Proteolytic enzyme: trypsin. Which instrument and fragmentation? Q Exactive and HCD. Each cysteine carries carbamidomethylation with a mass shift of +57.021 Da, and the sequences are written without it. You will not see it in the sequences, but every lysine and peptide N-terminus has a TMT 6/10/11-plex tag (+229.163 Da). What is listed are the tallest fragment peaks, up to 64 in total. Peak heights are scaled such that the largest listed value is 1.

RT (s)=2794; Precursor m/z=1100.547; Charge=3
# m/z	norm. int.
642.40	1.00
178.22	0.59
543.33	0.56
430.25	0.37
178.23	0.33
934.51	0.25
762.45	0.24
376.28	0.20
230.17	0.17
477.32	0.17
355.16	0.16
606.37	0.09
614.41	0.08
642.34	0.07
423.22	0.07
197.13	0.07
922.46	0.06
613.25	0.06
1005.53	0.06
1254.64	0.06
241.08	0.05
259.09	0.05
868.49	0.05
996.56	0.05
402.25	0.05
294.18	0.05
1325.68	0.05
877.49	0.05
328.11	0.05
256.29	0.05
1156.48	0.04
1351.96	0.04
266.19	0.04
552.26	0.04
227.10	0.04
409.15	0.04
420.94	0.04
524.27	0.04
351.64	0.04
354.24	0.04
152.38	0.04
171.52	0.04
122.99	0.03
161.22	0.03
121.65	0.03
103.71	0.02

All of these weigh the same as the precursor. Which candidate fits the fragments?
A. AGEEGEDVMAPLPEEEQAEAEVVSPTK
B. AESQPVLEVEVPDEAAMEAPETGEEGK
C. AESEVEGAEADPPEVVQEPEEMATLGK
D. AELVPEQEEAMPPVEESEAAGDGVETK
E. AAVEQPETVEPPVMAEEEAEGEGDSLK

The peptide is AELVPEQEEAMPPVEESEAAGDGVETK (D).

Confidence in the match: almost certain
Ions assigned: 197.13 [internal-VP], 227.10 [internal-PE], 230.17 [cleaved tag], 241.08 [internal-EE-H2O], 259.09 [internal-EE], 294.18 [internal-PPV], 355.16 [internal-PEQ], 376.28 [y1], 402.25 [a2], 423.22 [internal-PPVE], 430.25 [b2], 477.32 [y2], 543.33 [b3], 552.26 [internal-PPVEE], 606.37 [y3], 613.25 [internal-PEQEE], 614.41 [a4], 642.40 [b4], 762.45 [y5], 868.49 [b6], 877.49 [y6], 922.46 [y16^2], 934.51 [y7], 996.56 [b7], 1005.53 [y8], 1254.64 [b9], 1325.68 [b10]